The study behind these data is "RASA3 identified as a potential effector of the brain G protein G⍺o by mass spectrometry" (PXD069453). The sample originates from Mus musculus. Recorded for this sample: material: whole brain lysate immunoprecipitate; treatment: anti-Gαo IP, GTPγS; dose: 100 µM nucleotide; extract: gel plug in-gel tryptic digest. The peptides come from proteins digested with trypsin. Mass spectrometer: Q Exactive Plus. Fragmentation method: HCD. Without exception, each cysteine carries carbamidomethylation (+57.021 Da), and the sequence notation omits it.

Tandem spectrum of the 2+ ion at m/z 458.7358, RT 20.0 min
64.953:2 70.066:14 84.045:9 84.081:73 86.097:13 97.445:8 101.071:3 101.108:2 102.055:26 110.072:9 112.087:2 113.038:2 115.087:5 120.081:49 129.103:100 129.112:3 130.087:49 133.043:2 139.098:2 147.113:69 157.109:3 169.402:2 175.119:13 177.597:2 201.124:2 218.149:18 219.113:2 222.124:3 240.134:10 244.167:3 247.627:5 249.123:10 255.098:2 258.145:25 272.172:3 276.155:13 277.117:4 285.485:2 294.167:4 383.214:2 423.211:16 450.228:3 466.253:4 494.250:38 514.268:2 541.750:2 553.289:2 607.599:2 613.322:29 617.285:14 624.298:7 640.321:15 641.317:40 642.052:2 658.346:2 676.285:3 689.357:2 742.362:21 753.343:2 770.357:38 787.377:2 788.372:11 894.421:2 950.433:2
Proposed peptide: RHEAFEK 95%
Mods: none; Molecular formula: C40H61N13O12; Monoisotopic mass: 915.4563 Da; Error: +0.9 ppm; Share of listed intensity explained: 78%; Residues the ladder does not order: R1-H2
Peak identities: 84.05 -> imm. E-H2O | 84.08 -> imm. K-NH3 | 101.11 -> imm. K | 102.06 -> imm. E | 110.07 -> imm. H | 112.09 -> imm. R-NH3 | 120.08 -> imm. F | 129.10 -> y1-H2O | 129.11 -> a1 | 130.09 -> y1-NH3 | 147.11 -> y1 | 219.11 -> int(AF) | 247.63 -> b4^2 | 249.12 -> int(FE-CO) | 258.15 -> y2-H2O | 276.16 -> y2 | 277.12 -> int(FE) | 294.17 -> b2 | 423.21 -> b3 | 450.23 -> p-NH3^2 | 466.25 -> a4 | 494.25 -> b4 | 613.32 -> a5 | 624.30 -> b5-NH3 | 641.32 -> b5 | 742.36 -> y6-H2O | 770.36 -> b6